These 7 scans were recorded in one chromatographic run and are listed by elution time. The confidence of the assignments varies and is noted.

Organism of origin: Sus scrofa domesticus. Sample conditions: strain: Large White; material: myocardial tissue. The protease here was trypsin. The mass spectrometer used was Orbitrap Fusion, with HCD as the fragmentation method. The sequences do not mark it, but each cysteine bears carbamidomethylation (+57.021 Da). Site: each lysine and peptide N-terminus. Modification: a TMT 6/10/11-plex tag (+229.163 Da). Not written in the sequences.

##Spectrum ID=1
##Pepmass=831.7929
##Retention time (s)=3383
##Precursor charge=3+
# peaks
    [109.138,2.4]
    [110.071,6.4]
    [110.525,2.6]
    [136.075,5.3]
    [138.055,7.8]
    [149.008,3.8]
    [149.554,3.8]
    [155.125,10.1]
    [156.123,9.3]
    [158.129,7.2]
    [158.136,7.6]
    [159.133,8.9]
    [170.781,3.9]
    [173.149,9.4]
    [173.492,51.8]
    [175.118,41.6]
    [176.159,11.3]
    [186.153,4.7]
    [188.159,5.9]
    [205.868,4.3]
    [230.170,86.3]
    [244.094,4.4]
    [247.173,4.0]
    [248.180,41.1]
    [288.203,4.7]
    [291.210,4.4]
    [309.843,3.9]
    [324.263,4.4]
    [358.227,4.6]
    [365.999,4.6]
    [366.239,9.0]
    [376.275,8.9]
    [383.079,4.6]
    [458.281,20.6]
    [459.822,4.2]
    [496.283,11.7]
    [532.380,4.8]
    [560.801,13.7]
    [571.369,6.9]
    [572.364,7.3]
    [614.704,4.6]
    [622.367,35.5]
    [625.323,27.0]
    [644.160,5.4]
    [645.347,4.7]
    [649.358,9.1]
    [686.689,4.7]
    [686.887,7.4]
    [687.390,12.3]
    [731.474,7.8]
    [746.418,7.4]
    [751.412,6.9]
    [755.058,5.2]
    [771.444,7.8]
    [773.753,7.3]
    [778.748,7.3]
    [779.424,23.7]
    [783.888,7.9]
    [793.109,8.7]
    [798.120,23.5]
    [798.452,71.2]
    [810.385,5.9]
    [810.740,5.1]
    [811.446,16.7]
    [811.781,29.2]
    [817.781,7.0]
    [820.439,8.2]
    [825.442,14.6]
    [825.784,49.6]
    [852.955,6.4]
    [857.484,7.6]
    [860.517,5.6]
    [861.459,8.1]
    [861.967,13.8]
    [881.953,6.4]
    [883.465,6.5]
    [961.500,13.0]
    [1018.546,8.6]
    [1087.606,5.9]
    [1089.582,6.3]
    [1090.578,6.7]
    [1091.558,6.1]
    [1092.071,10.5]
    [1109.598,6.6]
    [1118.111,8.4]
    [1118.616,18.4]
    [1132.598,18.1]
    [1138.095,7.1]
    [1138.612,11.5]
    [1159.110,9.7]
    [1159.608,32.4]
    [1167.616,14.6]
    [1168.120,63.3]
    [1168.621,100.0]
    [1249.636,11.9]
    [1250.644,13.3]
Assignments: nothing assigned
Candidate sequences: not identified

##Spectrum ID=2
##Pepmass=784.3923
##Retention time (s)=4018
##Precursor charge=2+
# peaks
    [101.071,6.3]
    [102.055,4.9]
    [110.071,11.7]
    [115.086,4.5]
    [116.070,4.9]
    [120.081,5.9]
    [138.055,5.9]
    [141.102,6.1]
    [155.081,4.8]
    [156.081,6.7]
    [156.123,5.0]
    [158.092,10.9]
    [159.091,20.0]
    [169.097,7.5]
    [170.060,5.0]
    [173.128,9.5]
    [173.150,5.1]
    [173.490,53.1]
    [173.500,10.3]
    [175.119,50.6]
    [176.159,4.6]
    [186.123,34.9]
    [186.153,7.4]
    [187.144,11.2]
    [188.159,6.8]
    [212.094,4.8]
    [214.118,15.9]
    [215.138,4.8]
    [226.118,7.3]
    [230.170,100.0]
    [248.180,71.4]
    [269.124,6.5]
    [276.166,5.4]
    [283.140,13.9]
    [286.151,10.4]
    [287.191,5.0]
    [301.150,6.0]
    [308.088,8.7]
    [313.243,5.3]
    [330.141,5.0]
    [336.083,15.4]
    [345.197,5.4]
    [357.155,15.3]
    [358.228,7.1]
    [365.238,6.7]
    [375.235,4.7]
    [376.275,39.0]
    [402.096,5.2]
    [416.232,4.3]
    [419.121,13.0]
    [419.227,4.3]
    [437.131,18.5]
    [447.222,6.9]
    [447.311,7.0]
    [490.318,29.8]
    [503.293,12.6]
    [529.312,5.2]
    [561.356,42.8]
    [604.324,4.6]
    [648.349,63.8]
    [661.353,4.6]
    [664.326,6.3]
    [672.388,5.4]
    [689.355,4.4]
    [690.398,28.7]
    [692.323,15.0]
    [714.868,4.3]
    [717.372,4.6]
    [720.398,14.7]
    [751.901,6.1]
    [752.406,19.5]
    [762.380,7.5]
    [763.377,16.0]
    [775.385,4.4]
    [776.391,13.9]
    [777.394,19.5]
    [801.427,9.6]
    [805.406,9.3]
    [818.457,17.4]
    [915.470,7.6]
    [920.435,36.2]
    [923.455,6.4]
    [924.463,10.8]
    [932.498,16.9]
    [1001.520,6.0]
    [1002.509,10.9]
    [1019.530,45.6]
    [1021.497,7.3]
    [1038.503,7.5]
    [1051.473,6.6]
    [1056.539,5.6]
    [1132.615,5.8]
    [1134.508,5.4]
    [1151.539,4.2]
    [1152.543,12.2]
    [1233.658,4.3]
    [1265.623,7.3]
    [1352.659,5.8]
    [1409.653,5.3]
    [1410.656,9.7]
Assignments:
| m/z | ion |
|---|---|
| 175.119 | y(1) |
| 648.349 | y(5) |
| 763.377 | y(6) |
| 287.191 | b(1) |
| 447.222 | b(2) |
| 692.323 | b(5) |
| 805.406 | b(6) |
| 920.435 | b(7) |
| 1051.473 | b(8) |
| 158.092 | y(1)-NH3 |
| 286.151 | y(2)-NH3 |
| 1002.509 | y(9)-H2O |
| 1134.508 | b(9)-H2O |
| 419.227 | a(2) |
| 664.326 | a(5) |
| 775.385 | parent-H2O++ |
| 101.071 | Q immonium |
| 230.170 | whole tag |
Candidate sequences:
1. GCTGSLN[Deamidated]MTLQR, 0.99

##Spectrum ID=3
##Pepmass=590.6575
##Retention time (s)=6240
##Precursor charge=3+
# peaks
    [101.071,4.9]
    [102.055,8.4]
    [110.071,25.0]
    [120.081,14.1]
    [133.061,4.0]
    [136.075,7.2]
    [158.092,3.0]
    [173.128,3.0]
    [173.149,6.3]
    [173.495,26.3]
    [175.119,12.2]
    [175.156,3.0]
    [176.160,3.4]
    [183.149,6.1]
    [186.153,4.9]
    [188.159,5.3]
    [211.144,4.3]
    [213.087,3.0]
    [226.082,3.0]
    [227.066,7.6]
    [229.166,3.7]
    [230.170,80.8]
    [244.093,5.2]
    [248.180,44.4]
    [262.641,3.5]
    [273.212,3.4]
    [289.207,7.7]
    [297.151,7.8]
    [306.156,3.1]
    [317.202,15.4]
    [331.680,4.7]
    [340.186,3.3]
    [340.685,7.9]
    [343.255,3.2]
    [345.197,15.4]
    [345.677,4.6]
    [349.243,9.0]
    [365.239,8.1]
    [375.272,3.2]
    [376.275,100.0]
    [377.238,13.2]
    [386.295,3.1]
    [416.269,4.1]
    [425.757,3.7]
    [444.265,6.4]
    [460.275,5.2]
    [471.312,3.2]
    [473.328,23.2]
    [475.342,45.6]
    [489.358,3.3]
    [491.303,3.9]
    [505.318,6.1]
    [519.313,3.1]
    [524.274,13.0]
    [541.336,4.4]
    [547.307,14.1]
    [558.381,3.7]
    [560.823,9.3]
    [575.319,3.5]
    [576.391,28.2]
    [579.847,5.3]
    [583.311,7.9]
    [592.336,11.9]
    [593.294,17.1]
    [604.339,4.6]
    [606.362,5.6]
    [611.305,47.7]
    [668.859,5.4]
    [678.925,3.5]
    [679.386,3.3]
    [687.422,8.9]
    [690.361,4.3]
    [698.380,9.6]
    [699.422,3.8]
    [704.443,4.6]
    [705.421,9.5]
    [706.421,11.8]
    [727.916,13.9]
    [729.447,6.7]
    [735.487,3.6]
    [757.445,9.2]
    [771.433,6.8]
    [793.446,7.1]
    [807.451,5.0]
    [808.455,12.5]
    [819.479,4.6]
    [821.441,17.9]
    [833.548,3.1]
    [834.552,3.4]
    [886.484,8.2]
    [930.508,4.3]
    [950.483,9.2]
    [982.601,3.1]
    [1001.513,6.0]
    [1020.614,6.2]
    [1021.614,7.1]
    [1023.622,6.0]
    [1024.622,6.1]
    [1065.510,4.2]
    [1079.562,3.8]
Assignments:
| m/z | ion |
|---|---|
| 376.275 | y(1) |
| 475.342 | y(2) |
| 576.391 | y(3) |
| 704.443 | y(4) |
| 819.479 | y(5) |
| 377.238 | b(1) |
| 524.274 | b(2) |
| 611.305 | b(3) |
| 821.441 | b(5) |
| 950.483 | b(6) |
| 1065.510 | b(7) |
| 558.381 | y(3)-H2O |
| 687.422 | y(4)-NH3 |
| 930.508 | y(6)-H2O |
| 460.275 | b(2)-CH4SO |
| 547.307 | b(3)-CH4SO |
| 593.294 | b(3)-H2O |
| 757.445 | b(5)-CH4SO |
| 886.484 | b(6)-CH4SO |
| 1001.513 | b(7)-CH4SO |
| 349.243 | a(1) |
| 583.311 | a(3) |
| 793.446 | a(5) |
| 340.186 | internal PLE |
| 101.071 | Q immonium |
| 102.055 | E immonium |
| 120.081 | F immonium |
| 230.170 | whole tag |
Candidate sequences:
1. FM[Oxidation]SPLEDQTVK selected as M+1, 0.99

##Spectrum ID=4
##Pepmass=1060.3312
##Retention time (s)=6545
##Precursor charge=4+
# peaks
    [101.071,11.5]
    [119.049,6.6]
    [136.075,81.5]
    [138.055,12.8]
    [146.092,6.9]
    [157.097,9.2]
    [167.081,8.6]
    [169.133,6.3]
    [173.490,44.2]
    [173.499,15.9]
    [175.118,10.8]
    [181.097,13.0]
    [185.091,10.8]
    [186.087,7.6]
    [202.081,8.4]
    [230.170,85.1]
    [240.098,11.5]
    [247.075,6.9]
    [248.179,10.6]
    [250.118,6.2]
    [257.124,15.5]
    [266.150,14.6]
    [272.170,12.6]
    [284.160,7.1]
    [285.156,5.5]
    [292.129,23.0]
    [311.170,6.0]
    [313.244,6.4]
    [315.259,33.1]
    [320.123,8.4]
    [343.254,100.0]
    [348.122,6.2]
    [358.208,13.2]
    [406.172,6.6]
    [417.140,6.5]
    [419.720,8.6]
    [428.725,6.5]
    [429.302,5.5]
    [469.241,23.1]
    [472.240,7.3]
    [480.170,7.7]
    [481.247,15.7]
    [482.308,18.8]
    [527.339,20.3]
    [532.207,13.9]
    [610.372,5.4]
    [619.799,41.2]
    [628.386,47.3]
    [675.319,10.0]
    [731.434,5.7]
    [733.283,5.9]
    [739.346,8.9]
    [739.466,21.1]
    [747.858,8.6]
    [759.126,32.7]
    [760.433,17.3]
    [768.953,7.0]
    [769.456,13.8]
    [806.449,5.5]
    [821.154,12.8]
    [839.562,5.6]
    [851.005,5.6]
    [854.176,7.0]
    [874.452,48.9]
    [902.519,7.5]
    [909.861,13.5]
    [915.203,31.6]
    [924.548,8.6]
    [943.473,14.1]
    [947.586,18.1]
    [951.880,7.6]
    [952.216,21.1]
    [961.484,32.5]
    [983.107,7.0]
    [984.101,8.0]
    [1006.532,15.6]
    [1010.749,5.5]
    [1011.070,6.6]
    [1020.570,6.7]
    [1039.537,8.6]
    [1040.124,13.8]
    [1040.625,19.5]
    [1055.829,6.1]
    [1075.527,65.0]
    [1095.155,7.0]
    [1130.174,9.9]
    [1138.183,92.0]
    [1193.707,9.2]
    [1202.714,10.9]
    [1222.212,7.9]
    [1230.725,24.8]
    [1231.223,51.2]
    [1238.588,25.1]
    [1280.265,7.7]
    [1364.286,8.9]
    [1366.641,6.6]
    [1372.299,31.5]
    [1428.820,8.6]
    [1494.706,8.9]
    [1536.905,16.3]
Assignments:
| m/z | ion |
|---|---|
| 175.118 | y(1) |
| 272.170 | y(2) |
| 482.308 | y(4) |
| 839.562 | y(5) |
| 1536.905 | y(12) |
| 768.953 | y(12)++ |
| 947.586 | y(13)++ |
| 983.107 | y(14)++ |
| 1040.124 | y(15)++ |
| 1138.183 | y(17)++ |
| 759.126 | y(17)+++ |
| 1230.725 | y(19)++ |
| 1280.265 | y(20)++ |
| 1372.299 | y(22)++ |
| 915.203 | y(22)+++ |
| 343.254 | b(1) |
| 527.339 | b(3) |
| 628.386 | b(4) |
| 874.452 | b(6) |
| 961.484 | b(7) |
| 1075.527 | b(8) |
| 1238.588 | b(9) |
| 1366.641 | b(10) |
| 1494.706 | b(11) |
| 1193.707 | y(18)-NH3++ |
| 1222.212 | y(19)-NH3++ |
| 610.372 | b(4)-H2O |
| 943.473 | b(7)-H2O |
| 315.259 | a(1) |
| 1055.829 | parent-NH3++++ |
| 157.097 | internal VG |
| 167.081 | internal PS-H2O |
| 185.091 | internal PS |
| 186.087 | internal GQ |
| 202.081 | internal SN |
| 247.075 | internal MD |
| 257.124 | internal QQ |
| 266.150 | internal PSV-H2O |
| 284.160 | internal PSV |
| 285.156 | internal VGQ |
| 292.129 | internal YQ |
| 311.170 | internal PVN |
| 348.122 | internal TMD |
| 406.172 | internal NYQ |
| 429.302 | internal AK |
| 469.241 | internal PSVGQ |
| 480.170 | internal DSNY |
| 532.207 | internal PSTMD |
| 739.466 | internal PVNAK |
| 101.071 | Q immonium |
| 136.075 | Y immonium |
| 230.170 | whole tag |
| 769.456 | y(12)++ M+1 |
| 1040.625 | y(15)++ M+1 |
| 1231.223 | y(19)++ M+1 |
Candidate sequences:
1. IPSTMDSNYQQPSVGQPVNAKPSQSLNAKPIPR selected as M+1, 0.99

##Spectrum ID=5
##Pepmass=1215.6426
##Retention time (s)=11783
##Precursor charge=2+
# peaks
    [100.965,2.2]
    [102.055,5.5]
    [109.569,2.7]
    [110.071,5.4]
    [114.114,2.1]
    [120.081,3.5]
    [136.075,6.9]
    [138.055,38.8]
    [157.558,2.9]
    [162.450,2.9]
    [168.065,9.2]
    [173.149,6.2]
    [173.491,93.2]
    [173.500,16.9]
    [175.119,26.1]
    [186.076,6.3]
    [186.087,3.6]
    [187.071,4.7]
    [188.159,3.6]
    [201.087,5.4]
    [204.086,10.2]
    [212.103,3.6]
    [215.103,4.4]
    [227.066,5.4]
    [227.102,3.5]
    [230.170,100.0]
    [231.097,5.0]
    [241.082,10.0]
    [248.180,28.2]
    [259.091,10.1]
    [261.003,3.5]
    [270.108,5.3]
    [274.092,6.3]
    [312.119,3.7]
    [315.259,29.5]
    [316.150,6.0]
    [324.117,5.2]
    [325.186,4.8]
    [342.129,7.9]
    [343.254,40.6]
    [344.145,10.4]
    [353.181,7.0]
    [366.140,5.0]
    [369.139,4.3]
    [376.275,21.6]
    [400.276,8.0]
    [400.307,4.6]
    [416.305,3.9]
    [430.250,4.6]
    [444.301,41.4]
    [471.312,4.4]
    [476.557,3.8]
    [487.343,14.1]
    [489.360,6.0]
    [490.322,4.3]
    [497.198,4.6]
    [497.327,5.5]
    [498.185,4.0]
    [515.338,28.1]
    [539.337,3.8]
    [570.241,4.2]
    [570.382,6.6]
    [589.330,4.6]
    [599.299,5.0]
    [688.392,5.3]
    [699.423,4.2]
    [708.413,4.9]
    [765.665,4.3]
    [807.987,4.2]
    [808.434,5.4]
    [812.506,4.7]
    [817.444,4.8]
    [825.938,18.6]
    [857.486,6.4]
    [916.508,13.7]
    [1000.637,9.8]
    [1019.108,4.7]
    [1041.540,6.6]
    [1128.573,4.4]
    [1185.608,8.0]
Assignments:
| m/z | ion |
|---|---|
| 175.119 | y(1) |
| 589.330 | y(5) |
| 688.392 | y(6) |
| 817.444 | y(7) |
| 916.508 | y(8) |
| 1185.608 | y(11) |
| 343.254 | b(1) |
| 444.301 | b(2) |
| 515.338 | b(3) |
| 699.423 | b(5) |
| 812.506 | b(6) |
| 497.327 | b(3)-H2O |
| 315.259 | a(1) |
| 416.305 | a(2) |
| 487.343 | a(3) |
| 270.108 | internal GPD |
| 344.145 | internal DVE |
| 599.299 | internal PSLTEA |
| 102.055 | E immonium |
| 230.170 | whole tag |
Candidate sequences:
1. ITAPSLTEAMGPDVEVTAIER selected as M+1, 0.99

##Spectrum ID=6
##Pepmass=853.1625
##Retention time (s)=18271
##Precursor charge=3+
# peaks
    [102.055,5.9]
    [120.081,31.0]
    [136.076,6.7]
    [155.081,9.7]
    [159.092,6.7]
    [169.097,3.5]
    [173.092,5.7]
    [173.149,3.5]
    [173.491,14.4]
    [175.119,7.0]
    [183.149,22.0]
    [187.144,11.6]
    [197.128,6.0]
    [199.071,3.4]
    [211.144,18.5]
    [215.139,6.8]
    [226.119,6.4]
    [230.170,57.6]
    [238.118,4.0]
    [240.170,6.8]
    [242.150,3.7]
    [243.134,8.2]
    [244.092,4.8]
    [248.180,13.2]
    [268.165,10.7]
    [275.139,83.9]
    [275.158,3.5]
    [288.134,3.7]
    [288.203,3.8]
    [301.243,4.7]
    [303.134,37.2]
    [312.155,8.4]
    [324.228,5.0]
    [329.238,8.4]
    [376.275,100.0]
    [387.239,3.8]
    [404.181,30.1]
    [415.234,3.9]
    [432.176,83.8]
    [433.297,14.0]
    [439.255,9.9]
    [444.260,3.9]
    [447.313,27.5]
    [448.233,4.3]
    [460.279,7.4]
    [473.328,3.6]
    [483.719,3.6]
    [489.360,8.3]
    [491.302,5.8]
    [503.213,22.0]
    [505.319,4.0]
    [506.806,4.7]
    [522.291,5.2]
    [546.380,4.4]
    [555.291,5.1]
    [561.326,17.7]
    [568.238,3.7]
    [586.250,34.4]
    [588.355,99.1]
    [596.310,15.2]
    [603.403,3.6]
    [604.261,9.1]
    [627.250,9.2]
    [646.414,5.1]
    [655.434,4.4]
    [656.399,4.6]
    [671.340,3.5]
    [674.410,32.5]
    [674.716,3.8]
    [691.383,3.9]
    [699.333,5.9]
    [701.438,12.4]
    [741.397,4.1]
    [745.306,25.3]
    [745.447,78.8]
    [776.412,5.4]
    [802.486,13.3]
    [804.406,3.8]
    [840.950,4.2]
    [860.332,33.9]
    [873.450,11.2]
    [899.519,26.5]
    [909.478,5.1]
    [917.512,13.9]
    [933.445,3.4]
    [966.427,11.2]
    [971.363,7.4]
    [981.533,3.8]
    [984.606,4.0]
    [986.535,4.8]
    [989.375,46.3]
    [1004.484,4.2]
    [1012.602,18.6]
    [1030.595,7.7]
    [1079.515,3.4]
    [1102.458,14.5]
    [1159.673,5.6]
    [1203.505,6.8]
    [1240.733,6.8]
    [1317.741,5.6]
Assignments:
| m/z | ion |
|---|---|
| 376.275 | y(1) |
| 491.302 | y(2) |
| 588.355 | y(3) |
| 701.438 | y(4) |
| 802.486 | y(5) |
| 917.512 | y(6) |
| 1030.595 | y(7) |
| 1240.733 | y(9) |
| 329.238 | b(1) |
| 460.279 | b(2) |
| 561.326 | b(3) |
| 674.410 | b(4) |
| 745.447 | b(5) |
| 899.519 | b(7) |
| 1012.602 | b(8) |
| 1159.673 | b(9) |
| 1317.741 | b(11) |
| 656.399 | b(4)-H2O |
| 301.243 | a(1) |
| 646.414 | a(4) |
| 984.606 | a(8) |
| 226.119 | internal APG |
| 268.165 | internal PGL |
| 324.228 | internal PLL |
| 415.234 | internal PGLF |
| 439.255 | internal PLLN[Deamidated] |
| 120.081 | F immonium |
| 230.170 | whole tag |
Candidate sequences:
1. VMTIAPGLFGTPLLN[Deamidated]TLPDK, 0.99

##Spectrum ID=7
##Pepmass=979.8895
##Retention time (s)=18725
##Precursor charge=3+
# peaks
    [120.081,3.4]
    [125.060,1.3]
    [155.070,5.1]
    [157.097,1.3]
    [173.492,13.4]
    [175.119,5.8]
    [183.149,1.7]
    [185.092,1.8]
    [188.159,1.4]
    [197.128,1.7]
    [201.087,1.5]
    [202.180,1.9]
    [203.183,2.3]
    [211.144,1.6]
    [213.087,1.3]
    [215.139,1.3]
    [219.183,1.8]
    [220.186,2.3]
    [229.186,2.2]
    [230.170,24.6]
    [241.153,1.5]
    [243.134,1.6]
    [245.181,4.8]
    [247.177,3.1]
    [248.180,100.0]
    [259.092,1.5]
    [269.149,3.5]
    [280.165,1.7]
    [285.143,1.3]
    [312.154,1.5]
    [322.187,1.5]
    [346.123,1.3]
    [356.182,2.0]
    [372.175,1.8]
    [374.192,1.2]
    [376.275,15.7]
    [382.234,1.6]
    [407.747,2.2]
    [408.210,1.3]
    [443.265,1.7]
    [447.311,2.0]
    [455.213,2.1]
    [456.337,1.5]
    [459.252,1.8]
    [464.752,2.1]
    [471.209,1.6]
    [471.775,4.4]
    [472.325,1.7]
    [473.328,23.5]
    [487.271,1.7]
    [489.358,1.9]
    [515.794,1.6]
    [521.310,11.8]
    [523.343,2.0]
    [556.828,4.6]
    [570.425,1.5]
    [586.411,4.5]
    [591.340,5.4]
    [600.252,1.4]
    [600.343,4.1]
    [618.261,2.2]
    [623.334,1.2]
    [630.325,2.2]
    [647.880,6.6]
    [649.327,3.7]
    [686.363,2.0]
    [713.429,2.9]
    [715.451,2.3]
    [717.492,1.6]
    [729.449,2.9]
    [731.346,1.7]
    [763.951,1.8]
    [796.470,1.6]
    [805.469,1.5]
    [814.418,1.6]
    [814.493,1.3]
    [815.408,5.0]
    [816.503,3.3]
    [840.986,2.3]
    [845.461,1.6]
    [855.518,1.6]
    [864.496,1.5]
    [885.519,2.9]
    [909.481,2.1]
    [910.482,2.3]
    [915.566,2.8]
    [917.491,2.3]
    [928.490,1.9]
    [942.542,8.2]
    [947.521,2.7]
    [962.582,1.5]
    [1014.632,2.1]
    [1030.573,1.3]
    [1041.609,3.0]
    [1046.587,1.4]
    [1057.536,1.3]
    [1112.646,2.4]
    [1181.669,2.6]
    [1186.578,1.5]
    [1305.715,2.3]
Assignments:
| m/z | ion |
|---|---|
| 376.275 | y(1) |
| 447.311 | y(2) |
| 917.491 | b(6) |
| 1030.573 | b(7) |
| 1181.669 | b(9)-CH4SO |
| 230.170 | whole tag |
Candidate sequences:
1. AEM[Oxidation]LQVLQSLEAVLIQTVYNAK selected as M+2, 0.35